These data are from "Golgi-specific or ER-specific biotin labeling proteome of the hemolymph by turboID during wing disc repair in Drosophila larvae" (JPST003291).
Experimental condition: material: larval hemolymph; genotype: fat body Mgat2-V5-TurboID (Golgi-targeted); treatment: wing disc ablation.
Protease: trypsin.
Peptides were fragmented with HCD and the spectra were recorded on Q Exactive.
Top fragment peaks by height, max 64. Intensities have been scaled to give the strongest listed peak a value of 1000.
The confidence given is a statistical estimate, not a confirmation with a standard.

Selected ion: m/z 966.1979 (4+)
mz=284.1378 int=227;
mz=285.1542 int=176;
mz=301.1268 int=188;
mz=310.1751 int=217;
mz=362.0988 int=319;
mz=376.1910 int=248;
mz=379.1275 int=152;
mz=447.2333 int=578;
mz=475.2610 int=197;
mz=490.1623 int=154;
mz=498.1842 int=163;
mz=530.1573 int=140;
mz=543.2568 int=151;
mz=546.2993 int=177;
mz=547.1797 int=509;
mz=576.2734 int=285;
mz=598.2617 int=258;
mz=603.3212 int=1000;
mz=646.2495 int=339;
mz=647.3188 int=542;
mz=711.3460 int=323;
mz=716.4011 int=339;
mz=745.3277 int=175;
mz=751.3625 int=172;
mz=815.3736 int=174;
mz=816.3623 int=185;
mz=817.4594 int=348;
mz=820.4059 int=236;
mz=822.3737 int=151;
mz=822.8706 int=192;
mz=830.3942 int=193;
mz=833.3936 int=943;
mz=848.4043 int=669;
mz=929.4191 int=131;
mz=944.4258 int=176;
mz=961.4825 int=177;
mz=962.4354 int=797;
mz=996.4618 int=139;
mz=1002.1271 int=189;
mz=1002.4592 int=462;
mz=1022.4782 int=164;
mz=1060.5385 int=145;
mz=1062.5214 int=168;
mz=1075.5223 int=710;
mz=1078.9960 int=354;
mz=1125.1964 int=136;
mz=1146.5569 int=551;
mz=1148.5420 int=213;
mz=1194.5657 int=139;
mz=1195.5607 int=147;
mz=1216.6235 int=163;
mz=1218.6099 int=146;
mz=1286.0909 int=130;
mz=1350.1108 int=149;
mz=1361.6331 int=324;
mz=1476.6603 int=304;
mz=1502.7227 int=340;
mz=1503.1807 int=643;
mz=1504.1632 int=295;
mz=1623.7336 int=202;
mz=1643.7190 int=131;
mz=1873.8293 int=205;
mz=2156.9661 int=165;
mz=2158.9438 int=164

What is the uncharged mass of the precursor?
The calculation (m/z − 1.00728) × 4 returns 3860.762 Da.

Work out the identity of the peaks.
mz,ion
310.1751,y2 +YK
447.2333,y3 +H
576.2734,y4 +E
647.3188,y5 +A
833.3936,y6 +W
962.4354,y7 +E
1075.5223,y8 +L
1146.5569,y9 +A
1361.6331,y11 +SQ
1476.6603,y12 +D
1623.7336,y13 +F
1873.8293,y15 +SY
2156.9661,y17 +PW
1078.9960,y17(2+)
1350.1108,y21(2+)
1002.1271,y24(3+) +PAH
362.0988,b3 +DDM
490.1623,b4 +Q
547.1797,b5 +G
646.2495,b6 +V
745.3277,b7 +V
1643.7190,b28(2+)
815.3736,y6-18
816.3623,y6-17
944.4258,y7-18
1195.5607,y19-17(2+)
530.1573,b5-17
1286.0909,b22-17(2+)
284.1378,internal PW
285.1542,internal QGV
301.1268,internal HY
543.2568,internal HYEI
598.2617,internal PAHYE
711.3460,internal PAHYEI
1002.4592,y24(3+) M+1

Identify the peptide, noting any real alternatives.
DDMQGVVLPAHYEIHPWSYFDSQALEWAEHYK
Probability: 99%

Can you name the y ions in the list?
y2, y3, y4, y5, y6, y7, y8, y9, y11, y12, y13, y15, y17, y21 and y24.

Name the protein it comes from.
Larval serum protein 2 (Lsp2, Q24388), residues 152 to 183.

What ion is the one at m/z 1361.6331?
m/z 1361.6331 is assigned as y11, that is, the last 11 residues (SQALEWAEHYK), charge 1+.